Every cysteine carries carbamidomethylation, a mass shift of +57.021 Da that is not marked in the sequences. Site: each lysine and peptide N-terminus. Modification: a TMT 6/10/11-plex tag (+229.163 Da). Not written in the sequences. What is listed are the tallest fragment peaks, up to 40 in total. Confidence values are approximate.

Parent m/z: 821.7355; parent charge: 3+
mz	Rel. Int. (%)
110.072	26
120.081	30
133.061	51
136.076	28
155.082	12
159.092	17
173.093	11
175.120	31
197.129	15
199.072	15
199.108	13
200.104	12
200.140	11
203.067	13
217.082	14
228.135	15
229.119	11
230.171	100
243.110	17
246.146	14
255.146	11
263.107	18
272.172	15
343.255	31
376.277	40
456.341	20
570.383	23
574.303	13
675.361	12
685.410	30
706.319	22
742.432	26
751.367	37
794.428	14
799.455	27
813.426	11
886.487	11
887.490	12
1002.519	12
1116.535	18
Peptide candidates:
  LINDGGSDDSESSLATAQNILN, good, 90%
Modified residues: only the fixed ones
Formula: C98[13C]4H168N27[15N]O42
Monoisotopic mass: 2462.1975 Da
Bond coverage: 10 of 21
Taxon: Saccharomyces cerevisiae
Peptide ends: one end was not made by the enzyme
Order taken from the database: S10-I20
What each peak is:
133.061,y1+
228.135,y2-H2O+
229.119,y2-NH3+
230.171,cleaved tag
246.146,y2+
343.255,b1+
456.341,b2+
570.383,b3+
685.410,b4+
742.432,b5+
799.455,b6+
886.487,b7+
887.490,b7+ isotope
1116.535,b9+

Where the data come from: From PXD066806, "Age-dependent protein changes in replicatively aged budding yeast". Organism: Saccharomyces cerevisiae. Sample conditions: strain: BY4743 (diploid); material: isolated nuclei. Protease: trypsin. Instrument = Q Exactive.